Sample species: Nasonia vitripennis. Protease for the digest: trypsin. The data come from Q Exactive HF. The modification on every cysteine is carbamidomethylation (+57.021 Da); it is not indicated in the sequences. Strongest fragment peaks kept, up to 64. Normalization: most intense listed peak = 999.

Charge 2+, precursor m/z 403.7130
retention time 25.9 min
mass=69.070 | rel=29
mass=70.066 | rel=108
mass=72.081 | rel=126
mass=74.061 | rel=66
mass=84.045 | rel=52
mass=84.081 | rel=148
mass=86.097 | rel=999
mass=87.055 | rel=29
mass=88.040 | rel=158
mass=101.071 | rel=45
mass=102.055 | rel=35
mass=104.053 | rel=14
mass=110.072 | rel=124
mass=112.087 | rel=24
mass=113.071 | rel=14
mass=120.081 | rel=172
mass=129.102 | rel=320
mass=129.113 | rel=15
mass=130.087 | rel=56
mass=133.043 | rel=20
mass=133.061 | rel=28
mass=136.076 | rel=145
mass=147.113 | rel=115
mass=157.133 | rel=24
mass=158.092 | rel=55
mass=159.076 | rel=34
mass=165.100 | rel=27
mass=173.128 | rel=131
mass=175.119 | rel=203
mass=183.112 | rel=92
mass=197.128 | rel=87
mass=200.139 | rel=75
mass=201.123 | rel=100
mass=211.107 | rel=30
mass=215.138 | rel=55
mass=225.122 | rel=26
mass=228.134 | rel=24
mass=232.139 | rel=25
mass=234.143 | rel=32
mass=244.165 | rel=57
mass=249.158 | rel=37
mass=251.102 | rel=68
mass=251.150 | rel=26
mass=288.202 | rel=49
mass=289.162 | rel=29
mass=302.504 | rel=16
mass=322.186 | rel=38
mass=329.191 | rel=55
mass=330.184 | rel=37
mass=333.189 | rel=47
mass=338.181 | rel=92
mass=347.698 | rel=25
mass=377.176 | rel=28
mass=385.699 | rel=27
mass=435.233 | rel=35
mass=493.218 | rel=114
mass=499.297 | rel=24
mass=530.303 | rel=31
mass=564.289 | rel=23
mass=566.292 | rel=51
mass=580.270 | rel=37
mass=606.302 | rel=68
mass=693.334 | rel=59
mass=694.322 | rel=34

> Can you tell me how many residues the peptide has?
Peptide length = 7 residues.

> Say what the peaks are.
86.097 is imm L/I, 175.119 is y1, 173.128 is a2, 493.218 is y4, 201.123 is b2, 183.112 is b2-H2O, 606.302 is y5, 74.061 is imm T, 693.334 is y6, 158.092 is y1-NH3, 333.189 is y3, 112.087 is imm R-NH3, 133.043 is imm C(cam), 129.113 is imm R

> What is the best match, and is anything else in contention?
ISICGTR [confident, 98%]